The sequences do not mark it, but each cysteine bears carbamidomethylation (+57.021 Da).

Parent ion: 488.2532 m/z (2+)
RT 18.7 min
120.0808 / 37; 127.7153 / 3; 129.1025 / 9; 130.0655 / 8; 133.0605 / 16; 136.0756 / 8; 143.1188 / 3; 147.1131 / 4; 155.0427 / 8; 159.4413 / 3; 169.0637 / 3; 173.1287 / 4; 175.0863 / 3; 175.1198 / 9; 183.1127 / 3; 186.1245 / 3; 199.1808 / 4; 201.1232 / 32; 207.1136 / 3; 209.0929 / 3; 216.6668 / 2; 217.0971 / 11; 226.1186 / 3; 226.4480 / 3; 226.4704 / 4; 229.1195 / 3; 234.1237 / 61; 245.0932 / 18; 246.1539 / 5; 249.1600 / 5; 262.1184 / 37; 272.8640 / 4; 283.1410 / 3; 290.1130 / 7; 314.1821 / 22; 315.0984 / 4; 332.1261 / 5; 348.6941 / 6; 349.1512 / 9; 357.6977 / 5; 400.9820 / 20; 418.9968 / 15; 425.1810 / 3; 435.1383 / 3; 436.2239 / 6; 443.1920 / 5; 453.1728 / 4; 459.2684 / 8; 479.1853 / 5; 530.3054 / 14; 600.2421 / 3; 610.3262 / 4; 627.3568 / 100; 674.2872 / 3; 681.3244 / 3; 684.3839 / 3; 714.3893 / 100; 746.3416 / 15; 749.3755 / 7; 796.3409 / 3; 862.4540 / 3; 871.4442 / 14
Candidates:
* NFSPANVAR, high
Modified residues: none
Elemental formula: C42H66N14O13
Calculated monoisotopic mass: 974.4934 Da
Observed mass: 974.492 Da
Residues the ladder does not order: N1-F2, N6-V7
Fragment matches: 120.08 (immonium F), 175.12 (y1), 234.12 (a2), 245.09 (b2-NH3), 246.15 (y2), 262.12 (b2), 283.14 (int(PAN)), 314.18 (y6^2+), 332.13 (b3-NH3), 348.69 (y7-H2O^2+), 349.15 (b3), 357.70 (y7^2+), 459.27 (y4), 530.31 (y5), 610.33 (y6-NH3), 627.36 (y6), 714.39 (y7)

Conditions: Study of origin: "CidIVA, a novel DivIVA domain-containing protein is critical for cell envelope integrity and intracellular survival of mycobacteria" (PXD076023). Conditions of this sample: organism: Mycobacterium smegmatis; material: cell lysate immunoprecipitate; treatment: anti-FLAG pull-down; time: 12 h growth. The protein sample was treated with trypsin for digestion. Fragmentation: HCD; instrument: orbitrap.